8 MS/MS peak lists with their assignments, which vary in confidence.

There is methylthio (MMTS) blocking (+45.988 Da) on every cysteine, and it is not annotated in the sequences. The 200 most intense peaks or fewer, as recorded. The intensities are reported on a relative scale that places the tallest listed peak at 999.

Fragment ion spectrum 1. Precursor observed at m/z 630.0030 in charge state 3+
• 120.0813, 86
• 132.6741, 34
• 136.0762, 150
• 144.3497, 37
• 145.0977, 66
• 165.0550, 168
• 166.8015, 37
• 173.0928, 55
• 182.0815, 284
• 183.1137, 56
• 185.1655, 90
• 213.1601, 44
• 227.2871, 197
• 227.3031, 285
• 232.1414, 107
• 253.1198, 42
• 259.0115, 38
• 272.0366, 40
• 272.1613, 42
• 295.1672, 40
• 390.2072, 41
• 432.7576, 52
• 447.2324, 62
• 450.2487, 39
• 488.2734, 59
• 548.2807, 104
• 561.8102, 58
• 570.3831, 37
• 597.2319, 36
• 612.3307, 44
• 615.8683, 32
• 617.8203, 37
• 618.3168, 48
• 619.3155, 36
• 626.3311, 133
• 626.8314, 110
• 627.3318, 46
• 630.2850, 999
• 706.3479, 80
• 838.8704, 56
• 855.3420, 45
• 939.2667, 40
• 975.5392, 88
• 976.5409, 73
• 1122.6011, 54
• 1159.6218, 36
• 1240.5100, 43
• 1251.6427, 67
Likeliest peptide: LGAAHLGLNQFELAVTAY [very likely]
Fragment annotation: 182.0815 y1, 253.1198 y2, 450.2487 b5, 975.5392 b10, 488.2734 b10++, 1122.6011 b11, 561.8102 b11++, 1251.6427 b12, 626.3311 b12++, 617.8203 b12-NH3++, 272.1613 AVT internal, 120.0813 immonium F, 136.0762 immonium Y, 618.3168 b12-NH3++ iso1, 626.8314 b12++ iso1, 627.3318 b12++ iso2, 976.5409 b10 iso1

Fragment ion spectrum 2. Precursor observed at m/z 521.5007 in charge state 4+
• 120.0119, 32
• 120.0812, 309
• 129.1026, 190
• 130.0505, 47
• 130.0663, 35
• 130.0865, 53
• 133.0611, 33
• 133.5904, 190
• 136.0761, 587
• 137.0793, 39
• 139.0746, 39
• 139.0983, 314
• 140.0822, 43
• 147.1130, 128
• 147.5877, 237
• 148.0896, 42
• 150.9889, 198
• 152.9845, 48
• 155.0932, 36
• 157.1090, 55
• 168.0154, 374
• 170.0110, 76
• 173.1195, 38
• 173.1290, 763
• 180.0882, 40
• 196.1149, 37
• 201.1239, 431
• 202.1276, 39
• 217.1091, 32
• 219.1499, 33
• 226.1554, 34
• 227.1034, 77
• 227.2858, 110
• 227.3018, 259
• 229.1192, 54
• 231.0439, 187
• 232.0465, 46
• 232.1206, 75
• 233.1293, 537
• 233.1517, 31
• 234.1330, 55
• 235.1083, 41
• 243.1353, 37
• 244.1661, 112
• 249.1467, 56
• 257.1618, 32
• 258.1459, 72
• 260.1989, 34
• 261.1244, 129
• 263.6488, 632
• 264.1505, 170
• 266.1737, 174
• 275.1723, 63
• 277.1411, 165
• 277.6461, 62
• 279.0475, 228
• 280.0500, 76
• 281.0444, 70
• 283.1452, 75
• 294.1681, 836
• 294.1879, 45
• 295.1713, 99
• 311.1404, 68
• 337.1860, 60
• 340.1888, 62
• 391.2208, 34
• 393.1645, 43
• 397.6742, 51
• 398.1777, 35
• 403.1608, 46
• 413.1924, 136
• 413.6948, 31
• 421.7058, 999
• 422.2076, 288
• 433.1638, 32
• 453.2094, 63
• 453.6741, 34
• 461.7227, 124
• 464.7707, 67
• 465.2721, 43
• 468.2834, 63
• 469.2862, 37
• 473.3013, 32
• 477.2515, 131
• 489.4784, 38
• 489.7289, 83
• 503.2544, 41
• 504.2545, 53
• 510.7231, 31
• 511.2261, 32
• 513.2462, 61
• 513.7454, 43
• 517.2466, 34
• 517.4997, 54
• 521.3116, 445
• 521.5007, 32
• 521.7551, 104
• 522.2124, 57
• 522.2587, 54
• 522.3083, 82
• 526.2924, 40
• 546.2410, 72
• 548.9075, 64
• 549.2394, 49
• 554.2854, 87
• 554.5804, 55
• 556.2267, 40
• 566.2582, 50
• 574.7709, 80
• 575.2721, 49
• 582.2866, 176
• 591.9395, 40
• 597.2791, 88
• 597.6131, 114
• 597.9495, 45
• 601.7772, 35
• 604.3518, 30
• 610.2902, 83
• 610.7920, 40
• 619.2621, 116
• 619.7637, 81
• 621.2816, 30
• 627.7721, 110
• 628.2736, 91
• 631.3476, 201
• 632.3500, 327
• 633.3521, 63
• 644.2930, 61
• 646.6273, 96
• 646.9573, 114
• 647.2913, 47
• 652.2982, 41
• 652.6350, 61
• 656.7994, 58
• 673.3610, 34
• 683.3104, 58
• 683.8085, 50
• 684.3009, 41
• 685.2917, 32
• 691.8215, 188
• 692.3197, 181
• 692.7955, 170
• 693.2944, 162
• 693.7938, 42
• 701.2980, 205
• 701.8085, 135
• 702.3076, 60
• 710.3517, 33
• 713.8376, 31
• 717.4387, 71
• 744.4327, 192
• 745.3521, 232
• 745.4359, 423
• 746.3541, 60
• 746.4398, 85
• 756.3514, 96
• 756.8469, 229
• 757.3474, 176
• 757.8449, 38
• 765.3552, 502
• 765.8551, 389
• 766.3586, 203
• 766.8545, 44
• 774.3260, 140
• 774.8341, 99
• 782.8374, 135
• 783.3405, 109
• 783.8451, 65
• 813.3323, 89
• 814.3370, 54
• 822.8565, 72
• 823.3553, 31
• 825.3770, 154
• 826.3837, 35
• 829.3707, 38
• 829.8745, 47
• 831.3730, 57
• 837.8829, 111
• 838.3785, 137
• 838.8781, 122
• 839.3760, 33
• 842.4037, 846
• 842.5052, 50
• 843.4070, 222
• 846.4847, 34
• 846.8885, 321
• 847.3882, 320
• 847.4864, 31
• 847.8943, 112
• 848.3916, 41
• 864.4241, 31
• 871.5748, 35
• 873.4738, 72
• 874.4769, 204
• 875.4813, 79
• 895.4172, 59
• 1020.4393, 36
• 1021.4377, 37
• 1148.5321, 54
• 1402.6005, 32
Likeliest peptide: RHPYFYAPELLYYANK with a potassium ion in place of a proton (+37.956 Da) (unlocalised) [very likely]
Fragment annotation: 147.1130 y1, 1148.5321 y9, 574.7709 y9++, 610.2902 y10++, 691.8215 y11++, 765.3552 y12++, 846.8885 y13++, 895.4172 y14++, 294.1681 b2, 147.5877 b2++, 391.2208 b3, 196.1149 b3++, 554.2854 b4, 277.6461 b4++, 864.4241 b6, 656.7994 b10++, 129.1026 y1-H2O, 130.0865 y1-NH3, 566.2582 y9-NH3++, 601.7772 y10-NH3++, 683.3104 y11-NH3++, 756.3514 y12-H2O++, 756.8469 y12-NH3++, 837.8829 y13-H2O++, 838.3785 y13-NH3++, 277.1411 b2-NH3, 139.0746 b2-NH3++, 266.1737 a2, 526.2924 a4, 517.2466 precursor-NH3++++, 521.5007 precursor++++, 120.0812 immonium F, 136.0761 immonium Y, 137.0793 immonium Y iso1, 148.0896 b2++ iso1, 295.1713 b2 iso1, 517.4997 precursor-NH3++++ iso1, 575.2721 y9++ iso1, 610.7920 y10++ iso1, 683.8085 y11-NH3++ iso1, 692.3197 y11++ iso1, 757.3474 y12-NH3++ iso1, 757.8449 y12-NH3++ iso2, 765.8551 y12++ iso1, 766.3586 y12++ iso2, 766.8545 y12++ iso3, 838.8781 y13-NH3++ iso1, 839.3760 y13-NH3++ iso2, 847.3882 y13++ iso1, 847.8943 y13++ iso2, 848.3916 y13++ iso3

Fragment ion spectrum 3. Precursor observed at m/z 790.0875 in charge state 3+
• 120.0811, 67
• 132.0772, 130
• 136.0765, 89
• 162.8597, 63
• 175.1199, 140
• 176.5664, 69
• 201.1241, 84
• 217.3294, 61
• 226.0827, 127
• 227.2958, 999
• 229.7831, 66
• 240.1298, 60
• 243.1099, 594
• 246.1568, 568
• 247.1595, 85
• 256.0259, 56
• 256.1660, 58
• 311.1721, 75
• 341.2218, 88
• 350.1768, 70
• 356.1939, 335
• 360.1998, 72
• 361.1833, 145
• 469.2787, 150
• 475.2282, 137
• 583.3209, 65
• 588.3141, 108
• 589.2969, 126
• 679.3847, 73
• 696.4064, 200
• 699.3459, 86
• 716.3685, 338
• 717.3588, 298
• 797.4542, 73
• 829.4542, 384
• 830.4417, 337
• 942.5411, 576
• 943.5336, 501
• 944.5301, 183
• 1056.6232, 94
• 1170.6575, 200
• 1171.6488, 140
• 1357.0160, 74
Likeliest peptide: NQILNLTTDNAN(+0.98)ILLQIDNAR [very likely] / NQILNLTTDN(+0.98)ANILLQIDNAR [long shot]
These differ only in where the modification sits.
Fragment annotation (best match): 175.1199 y1, 246.1568 y2, 360.1998 y3, 475.2282 y4, 588.3141 y5, 716.3685 y6, 829.4542 y7, 942.5411 y8, 1170.6575 y10, 243.1099 b2, 356.1939 b3, 469.2787 b4, 583.3209 b5, 696.4064 b6, 797.4542 b7, 699.3459 y6-NH3, 350.1768 y6-NH3++, 226.0827 b2-NH3, 679.3847 b6-NH3, 341.2218 ILN internal, 247.1595 y2 iso1

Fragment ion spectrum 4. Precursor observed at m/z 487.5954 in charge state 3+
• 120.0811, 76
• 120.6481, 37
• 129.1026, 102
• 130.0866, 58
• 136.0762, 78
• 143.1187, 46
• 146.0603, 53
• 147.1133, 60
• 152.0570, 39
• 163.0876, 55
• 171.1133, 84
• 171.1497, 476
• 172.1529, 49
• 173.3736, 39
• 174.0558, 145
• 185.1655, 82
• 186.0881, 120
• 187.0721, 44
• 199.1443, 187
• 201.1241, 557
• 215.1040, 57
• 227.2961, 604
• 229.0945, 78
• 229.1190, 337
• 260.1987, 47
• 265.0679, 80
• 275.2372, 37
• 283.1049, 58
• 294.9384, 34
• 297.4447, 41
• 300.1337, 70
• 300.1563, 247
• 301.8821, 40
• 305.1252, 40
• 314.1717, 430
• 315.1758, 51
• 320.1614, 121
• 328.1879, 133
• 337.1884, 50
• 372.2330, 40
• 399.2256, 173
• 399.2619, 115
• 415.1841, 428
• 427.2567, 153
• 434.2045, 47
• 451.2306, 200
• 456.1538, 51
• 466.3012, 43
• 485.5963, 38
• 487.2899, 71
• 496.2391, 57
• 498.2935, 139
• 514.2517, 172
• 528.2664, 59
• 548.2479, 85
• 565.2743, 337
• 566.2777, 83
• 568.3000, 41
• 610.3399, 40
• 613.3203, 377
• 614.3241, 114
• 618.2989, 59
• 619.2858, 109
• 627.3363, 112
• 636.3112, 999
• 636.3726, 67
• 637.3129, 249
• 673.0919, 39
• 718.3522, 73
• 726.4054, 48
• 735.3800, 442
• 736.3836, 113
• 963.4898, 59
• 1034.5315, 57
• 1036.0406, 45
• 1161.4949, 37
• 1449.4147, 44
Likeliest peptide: VVDLADIVANNW(+3.99)K [very likely]
Fragment annotation: 147.1133 y1, 337.1884 y2, 451.2306 y3, 565.2743 y4, 636.3112 y5, 735.3800 y6, 963.4898 y8, 1034.5315 y9, 199.1443 b2, 314.1717 b3, 427.2567 b4, 498.2935 b5, 613.3203 b6, 726.4054 b7, 129.1026 y1-H2O, 130.0866 y1-NH3, 320.1614 y2-NH3, 434.2045 y3-NH3, 548.2479 y4-NH3, 619.2858 y5-NH3, 718.3522 y6-NH3, 171.1497 a2, 399.2619 a4, 143.1187 VA-CO internal, 171.1133 VA internal, 186.0881 AN internal, 187.0721 AD internal, 201.1241 DL-CO internal, 215.1040 VD internal, 229.0945 NN internal, 229.1190 DL internal, 300.1337 ANN internal, 300.1563 DLA internal, 305.1252 NW(+3.99) internal, 328.1879 VDL internal, 399.2256 VDLA internal, 415.1841 DLAD internal, 172.1529 a2 iso1, 315.1758 b3 iso1, 566.2777 y4 iso1, 614.3241 b6 iso1, 637.3129 y5 iso1, 736.3836 y6 iso1

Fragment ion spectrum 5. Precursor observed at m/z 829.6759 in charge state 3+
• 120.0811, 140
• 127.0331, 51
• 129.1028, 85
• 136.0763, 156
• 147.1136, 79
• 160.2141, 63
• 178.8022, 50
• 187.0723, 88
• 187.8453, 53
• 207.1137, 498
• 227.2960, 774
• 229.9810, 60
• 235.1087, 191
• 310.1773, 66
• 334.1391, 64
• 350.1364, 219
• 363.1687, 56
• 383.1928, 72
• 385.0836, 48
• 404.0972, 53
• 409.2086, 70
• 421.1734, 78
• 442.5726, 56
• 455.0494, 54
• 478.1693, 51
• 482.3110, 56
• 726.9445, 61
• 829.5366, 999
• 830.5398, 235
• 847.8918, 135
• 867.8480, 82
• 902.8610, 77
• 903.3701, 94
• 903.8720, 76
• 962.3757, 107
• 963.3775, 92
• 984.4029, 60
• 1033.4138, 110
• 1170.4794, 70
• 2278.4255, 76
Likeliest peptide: SFDAVYAIEATCHAPDAYGCYK [very likely]
Fragment annotation: 147.1136 y1, 310.1773 y2, 962.3757 y8, 1033.4138 y9, 1170.4794 y10, 902.8610 y16++, 984.4029 y17++, 235.1087 b2, 350.1364 b3, 421.1734 b4, 129.1028 y1-H2O, 207.1137 a2, 187.0723 DA internal, 334.1391 FDA internal, 120.0811 immonium F, 136.0763 immonium Y, 903.3701 y16++ iso1, 903.8720 y16++ iso2, 963.3775 y8 iso1

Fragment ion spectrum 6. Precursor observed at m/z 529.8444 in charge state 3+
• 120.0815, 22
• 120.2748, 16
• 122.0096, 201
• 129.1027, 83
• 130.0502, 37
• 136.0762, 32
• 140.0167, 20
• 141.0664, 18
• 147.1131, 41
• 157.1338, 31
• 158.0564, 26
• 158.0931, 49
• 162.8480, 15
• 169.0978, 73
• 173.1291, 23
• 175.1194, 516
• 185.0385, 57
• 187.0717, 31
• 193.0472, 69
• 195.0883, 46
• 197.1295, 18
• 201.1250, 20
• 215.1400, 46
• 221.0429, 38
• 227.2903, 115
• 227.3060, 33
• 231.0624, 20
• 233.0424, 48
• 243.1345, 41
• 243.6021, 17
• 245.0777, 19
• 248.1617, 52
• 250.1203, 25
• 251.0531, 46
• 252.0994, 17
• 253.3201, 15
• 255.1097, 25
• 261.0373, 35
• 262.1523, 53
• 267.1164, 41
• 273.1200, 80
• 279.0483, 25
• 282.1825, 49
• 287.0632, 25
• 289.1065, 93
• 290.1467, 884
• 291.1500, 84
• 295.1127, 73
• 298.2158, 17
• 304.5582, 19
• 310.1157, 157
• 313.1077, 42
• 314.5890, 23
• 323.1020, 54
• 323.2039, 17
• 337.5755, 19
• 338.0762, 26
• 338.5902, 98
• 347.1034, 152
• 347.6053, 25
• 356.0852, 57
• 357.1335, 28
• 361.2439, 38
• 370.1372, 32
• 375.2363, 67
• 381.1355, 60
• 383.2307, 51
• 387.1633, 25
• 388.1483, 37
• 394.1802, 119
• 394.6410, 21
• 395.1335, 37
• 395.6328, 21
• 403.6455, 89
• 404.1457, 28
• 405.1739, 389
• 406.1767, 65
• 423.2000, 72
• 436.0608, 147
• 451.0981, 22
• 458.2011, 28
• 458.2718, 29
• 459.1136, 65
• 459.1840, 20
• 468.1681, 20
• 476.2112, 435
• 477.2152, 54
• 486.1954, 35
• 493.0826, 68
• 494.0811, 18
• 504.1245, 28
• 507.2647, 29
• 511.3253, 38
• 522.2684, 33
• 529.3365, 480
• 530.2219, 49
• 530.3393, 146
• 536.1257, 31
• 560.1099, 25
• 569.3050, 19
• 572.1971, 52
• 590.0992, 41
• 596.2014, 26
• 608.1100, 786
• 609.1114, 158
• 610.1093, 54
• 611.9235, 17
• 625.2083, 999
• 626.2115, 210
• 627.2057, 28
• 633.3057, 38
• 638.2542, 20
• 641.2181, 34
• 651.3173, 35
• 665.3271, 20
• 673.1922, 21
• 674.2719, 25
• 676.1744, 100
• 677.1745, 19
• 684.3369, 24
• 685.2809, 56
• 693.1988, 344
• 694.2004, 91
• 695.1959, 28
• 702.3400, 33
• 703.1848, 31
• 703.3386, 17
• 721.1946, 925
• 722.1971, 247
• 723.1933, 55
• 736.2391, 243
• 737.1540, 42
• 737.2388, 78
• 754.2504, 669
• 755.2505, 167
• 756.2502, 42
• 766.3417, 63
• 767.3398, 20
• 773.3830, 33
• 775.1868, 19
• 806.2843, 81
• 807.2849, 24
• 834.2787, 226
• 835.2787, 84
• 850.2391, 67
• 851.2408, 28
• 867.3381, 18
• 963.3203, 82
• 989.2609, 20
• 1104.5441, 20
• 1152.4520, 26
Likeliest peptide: CCHGDLLECADDR [near certain]
Fragment annotation: 175.1194 y1, 290.1467 y2, 405.1739 y3, 476.2112 y4, 625.2083 y5, 313.1077 y5++, 754.2504 y6, 867.3381 y7, 436.0608 b3, 493.0826 b4, 608.1100 b5, 304.5582 b5++, 721.1946 b6, 834.2787 b7, 963.3203 b8, 158.0931 y1-NH3, 273.1200 y2-NH3, 387.1633 y3-H2O, 388.1483 y3-NH3, 458.2011 y4-H2O, 459.1840 y4-NH3, 736.2391 y6-H2O, 590.0992 b5-H2O, 703.1848 b6-H2O, 122.0096 a1, 693.1988 a6, 806.2843 a7, 187.0717 AD internal, 193.0472 CA-CO internal, 195.0883 HG internal, 215.1400 LE-CO internal, 221.0429 CA internal, 231.0624 DD internal, 243.1345 LE internal, 251.0531 EC-CO internal, 261.0373 EC-H2O internal, 279.0483 EC internal, 287.0632 CH internal, 310.1157 HGD internal, 423.2000 HGDL internal, 451.0981 CADD internal, 459.1136 CHGD internal, 291.1500 y2 iso1, 406.1767 y3 iso1, 477.2152 y4 iso1, 494.0811 b4 iso1, 609.1114 b5 iso1, 610.1093 b5 iso2, 626.2115 y5 iso1, 694.2004 a6 iso1, 722.1971 b6 iso1, 737.2388 y6-H2O iso1, 755.2505 y6 iso1, 756.2502 y6 iso2, 807.2849 a7 iso1, 835.2787 b7 iso1

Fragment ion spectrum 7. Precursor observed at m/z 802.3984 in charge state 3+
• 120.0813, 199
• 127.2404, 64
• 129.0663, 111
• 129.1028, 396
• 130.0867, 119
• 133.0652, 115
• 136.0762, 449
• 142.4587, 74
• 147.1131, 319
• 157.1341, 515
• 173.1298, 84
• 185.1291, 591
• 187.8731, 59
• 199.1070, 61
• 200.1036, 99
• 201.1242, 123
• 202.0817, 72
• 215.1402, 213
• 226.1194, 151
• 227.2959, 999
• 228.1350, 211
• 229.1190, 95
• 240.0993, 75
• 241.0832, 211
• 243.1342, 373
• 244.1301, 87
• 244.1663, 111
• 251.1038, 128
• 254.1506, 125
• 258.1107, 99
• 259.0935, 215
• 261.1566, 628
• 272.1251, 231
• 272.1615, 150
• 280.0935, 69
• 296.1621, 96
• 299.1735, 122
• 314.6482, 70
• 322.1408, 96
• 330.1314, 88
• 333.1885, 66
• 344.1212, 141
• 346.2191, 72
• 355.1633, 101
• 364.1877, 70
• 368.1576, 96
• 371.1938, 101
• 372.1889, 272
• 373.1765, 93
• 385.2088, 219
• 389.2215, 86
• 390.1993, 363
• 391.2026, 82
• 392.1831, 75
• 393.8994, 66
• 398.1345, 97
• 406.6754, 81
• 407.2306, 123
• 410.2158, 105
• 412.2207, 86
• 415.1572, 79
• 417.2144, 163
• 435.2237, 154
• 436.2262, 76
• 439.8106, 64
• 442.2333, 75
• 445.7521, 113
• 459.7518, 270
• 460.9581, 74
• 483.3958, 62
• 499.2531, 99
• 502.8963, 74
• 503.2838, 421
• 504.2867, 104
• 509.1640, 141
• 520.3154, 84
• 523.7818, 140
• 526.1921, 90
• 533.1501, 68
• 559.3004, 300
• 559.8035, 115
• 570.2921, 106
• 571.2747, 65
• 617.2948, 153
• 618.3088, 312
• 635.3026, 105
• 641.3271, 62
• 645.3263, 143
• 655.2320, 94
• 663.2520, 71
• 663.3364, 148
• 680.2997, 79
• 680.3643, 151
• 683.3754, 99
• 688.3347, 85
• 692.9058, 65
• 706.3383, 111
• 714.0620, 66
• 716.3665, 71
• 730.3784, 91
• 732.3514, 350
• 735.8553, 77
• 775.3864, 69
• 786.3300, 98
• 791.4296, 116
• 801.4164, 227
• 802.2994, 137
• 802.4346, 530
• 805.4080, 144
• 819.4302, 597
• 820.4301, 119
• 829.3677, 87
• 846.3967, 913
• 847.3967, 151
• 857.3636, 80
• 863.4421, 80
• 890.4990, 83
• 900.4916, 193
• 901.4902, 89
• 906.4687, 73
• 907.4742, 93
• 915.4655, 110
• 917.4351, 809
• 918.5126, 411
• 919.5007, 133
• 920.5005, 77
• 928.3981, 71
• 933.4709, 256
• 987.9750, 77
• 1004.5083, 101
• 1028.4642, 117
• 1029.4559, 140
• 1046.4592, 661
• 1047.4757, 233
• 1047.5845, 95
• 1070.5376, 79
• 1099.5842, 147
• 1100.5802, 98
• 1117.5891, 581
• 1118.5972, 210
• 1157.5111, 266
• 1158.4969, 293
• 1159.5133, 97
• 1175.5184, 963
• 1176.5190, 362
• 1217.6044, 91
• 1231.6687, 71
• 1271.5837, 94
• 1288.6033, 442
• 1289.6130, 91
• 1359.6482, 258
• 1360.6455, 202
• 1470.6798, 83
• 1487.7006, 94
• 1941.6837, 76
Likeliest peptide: LASYLDK(+27.99)VQALEEANNDLENK [very likely]
Fragment annotation: 147.1131 y1, 261.1566 y2, 390.1993 y3, 503.2838 y4, 618.3088 y5, 732.3514 y6, 846.3967 y7, 917.4351 y8, 1175.5184 y10, 1288.6033 y11, 1359.6482 y12, 1487.7006 y13, 185.1291 b2, 272.1615 b3, 435.2237 b4, 663.3364 b6, 819.4302 b7, 410.2158 b7++, 459.7518 b8++, 523.7818 b9++, 1117.5891 b10, 559.3004 b10++, 680.3643 b12++, 129.1028 y1-H2O, 130.0867 y1-NH3, 244.1301 y2-NH3, 372.1889 y3-H2O, 373.1765 y3-NH3, 829.3677 y7-NH3, 1028.4642 y9-H2O, 1029.4559 y9-NH3, 1157.5111 y10-H2O, 1158.4969 y10-NH3, 1271.5837 y11-NH3, 1470.6798 y13-NH3, 254.1506 b3-H2O, 417.2144 b4-H2O, 645.3263 b6-H2O, 900.4916 b8-H2O, 1099.5842 b10-H2O, 157.1341 a2, 244.1663 a3, 407.2306 a4, 791.4296 a7, 200.1036 QA internal, 201.1242 LD-CO internal, 215.1402 LE-CO internal, 228.1350 VQ internal, 229.1190 LD internal, 241.0832 EE-H2O internal, 243.1342 LE internal, 251.1038 SY internal, 259.0935 EE internal, 272.1251 DK(+27.99) internal, 299.1735 VQA internal, 322.1408 ASY internal, 330.1314 EEA internal, 344.1212 NND internal, 364.1877 SYL internal, 371.1938 DK(+27.99)V internal, 385.2088 LDK(+27.99) internal, 392.1831 YLD internal, 415.1572 ANND internal, 442.2333 QALE internal, 499.2531 DK(+27.99)VQ internal, 136.0762 immonium Y, 391.2026 y3 iso1, 436.2262 b4 iso1, 504.2867 y4 iso1, 559.8035 b10++ iso1, 820.4301 b7 iso1, 847.3967 y7 iso1, 901.4902 b8-H2O iso1, 1100.5802 b10-H2O iso1, 1118.5972 b10 iso1, 1176.5190 y10 iso1, 1289.6130 y11 iso1, 1360.6455 y12 iso1

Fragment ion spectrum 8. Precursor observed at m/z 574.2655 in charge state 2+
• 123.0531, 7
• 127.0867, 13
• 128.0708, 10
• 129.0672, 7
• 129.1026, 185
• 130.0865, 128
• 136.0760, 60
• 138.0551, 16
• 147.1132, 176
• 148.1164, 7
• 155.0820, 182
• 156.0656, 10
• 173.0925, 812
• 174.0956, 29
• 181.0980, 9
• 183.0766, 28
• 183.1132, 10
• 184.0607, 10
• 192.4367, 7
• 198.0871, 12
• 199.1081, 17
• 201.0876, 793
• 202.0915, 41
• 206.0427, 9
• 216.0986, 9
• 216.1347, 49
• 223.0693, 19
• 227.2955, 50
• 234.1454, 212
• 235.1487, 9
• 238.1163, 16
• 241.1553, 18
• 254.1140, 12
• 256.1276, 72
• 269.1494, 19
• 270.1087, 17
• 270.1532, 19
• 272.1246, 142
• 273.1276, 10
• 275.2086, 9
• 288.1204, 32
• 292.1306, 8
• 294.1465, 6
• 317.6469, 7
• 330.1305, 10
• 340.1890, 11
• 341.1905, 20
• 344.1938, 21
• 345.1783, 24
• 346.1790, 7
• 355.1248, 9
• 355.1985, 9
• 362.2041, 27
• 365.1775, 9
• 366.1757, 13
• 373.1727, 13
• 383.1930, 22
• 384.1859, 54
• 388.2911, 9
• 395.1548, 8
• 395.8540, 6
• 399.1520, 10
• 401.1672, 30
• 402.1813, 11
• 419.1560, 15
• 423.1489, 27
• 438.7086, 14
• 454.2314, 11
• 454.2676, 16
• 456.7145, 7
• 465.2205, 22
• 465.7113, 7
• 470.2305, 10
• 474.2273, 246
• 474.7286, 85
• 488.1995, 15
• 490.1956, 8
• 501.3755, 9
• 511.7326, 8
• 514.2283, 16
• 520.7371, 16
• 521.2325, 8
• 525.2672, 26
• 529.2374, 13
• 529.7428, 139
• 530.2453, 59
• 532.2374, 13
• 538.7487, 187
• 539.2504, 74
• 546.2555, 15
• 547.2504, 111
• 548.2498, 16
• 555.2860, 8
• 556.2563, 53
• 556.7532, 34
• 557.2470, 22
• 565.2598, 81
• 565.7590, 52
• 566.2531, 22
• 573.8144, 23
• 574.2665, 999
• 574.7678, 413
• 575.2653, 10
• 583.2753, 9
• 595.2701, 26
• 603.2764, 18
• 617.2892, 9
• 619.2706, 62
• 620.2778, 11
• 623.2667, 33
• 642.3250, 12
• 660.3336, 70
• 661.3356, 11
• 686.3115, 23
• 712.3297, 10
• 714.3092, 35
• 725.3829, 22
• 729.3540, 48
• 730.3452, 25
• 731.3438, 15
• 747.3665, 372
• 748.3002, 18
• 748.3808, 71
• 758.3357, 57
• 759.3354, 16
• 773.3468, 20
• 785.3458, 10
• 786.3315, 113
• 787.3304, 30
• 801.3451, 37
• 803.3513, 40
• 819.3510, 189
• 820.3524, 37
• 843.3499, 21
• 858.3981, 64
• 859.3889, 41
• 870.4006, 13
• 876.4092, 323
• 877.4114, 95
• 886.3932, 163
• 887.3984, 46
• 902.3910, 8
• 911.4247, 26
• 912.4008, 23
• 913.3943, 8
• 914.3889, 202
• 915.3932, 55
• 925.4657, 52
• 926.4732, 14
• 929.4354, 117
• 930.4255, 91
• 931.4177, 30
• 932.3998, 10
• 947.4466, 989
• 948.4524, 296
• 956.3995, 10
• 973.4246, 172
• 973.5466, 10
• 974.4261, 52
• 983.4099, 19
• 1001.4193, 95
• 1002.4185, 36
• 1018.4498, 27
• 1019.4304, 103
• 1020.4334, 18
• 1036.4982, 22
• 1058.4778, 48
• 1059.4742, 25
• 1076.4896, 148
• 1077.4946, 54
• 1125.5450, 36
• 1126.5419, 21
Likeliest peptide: no confident match

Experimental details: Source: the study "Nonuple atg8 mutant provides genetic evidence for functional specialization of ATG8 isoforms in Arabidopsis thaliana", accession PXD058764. Source species: Arabidopsis thaliana. Recorded for this sample: strain: Col-0; material: seedlings, 7-day-old; extract: streptavidin pull-down of biotinylated proteins, on-bead trypsin digest. Digestion protease: trypsin. Instrument and fragmentation method: Orbitrap Exploris 480, HCD.